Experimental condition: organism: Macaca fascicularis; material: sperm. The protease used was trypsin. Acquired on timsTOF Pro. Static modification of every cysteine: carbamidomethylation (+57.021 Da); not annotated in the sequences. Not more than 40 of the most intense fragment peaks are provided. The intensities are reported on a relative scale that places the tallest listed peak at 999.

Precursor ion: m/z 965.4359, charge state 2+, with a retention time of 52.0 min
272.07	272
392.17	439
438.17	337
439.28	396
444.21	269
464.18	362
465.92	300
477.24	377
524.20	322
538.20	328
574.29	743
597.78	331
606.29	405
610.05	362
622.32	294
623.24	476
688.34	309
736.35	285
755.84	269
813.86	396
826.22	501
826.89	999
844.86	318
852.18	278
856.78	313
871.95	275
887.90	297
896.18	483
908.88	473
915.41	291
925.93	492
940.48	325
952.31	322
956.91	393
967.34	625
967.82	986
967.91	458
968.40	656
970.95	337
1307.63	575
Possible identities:
1) YDSAWPHEEQLPGSWK	0.55
Ions assigned:
477.24  y4
574.29  y5
623.24  b5
956.91  p-17^2
1307.63  y11